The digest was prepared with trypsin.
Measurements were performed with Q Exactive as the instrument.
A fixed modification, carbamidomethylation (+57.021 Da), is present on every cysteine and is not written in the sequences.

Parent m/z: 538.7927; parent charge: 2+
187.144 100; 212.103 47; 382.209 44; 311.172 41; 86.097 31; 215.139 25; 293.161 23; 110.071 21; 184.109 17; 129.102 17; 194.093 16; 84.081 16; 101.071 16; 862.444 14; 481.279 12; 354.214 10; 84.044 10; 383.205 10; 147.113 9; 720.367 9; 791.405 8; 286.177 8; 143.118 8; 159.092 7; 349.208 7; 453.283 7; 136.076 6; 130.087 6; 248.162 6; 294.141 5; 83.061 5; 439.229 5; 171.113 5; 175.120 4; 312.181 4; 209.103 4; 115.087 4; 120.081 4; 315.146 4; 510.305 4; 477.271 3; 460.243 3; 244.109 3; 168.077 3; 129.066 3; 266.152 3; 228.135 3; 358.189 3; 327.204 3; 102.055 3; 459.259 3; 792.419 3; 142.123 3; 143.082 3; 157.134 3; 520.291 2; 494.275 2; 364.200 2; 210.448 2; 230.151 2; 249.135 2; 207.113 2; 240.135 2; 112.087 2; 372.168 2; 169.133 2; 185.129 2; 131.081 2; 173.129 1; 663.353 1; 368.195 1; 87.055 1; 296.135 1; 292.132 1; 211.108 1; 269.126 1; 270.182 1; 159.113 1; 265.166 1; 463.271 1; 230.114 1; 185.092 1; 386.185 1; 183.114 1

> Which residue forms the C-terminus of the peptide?
Lysine [K].

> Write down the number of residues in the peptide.
Residues: 10.

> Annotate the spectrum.
84.044 is immonium Q-NH3, 84.081 is immonium K-NH3, 86.097 is immonium L/I, 101.071 is immonium Q, 129.102 is y1-H2O, 130.087 is y1-NH3, 147.113 is y1, 159.092 is immonium W, 187.144 is a2, 215.139 is b2, 230.151 is y2-H2O, 248.162 is y2, 286.177 is b3, 315.146 is int AGW, 349.208 is y3, 372.168 is int GWQ, 386.185 is int AAGW, 459.259 is y4-H2O, 460.243 is y4-NH3, 477.271 is y4, 663.353 is y5, 720.367 is y6, 791.405 is y7, 862.444 is y8

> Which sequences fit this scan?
{"TLAAGWQTTK": "99%"}

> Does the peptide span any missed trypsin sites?
Missed sites: 0.